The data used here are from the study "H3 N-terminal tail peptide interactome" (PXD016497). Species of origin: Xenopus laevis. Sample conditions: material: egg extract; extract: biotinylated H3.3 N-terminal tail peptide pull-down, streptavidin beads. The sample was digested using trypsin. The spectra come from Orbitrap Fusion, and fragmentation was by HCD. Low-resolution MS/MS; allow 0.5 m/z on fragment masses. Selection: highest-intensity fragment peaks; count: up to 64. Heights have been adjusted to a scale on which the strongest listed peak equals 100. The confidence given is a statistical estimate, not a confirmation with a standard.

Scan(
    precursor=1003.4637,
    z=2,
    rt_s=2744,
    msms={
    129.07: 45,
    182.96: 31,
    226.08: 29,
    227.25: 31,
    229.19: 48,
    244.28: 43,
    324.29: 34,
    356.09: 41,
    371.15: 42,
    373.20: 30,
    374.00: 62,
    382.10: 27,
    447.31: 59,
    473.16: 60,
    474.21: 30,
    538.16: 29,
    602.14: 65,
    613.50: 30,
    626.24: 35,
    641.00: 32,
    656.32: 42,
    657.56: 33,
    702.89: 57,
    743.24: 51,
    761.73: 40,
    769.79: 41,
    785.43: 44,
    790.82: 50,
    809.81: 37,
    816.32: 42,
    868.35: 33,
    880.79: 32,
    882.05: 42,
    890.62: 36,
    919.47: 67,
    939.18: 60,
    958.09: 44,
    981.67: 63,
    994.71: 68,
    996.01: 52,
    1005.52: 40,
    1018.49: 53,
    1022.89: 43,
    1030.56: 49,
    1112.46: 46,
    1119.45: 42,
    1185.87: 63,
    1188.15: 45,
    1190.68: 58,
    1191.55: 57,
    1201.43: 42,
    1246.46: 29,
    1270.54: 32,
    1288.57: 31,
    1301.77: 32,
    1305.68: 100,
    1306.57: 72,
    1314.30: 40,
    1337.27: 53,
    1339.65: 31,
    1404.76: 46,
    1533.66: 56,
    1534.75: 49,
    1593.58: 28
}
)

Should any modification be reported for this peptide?
The answer is no.

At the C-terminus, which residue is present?
R (arginine).

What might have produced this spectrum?
  EDEVEVDATVEDDIGKSR (confidence 0.99)

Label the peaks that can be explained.
356.09  b3-18
373.20  y3-17
374.00  b3
447.31  y4
473.16  b4
602.14  b5
702.89  y13(2+)
816.32  b7
919.47  y8
939.18  y17(2+)
994.71  prec-18(2+)
1018.49  y9
1119.45  y10
1190.68  y11
1305.68  y12
1306.57  y12 M+1
1404.76  y13
1533.66  y14
1534.75  y14 M+1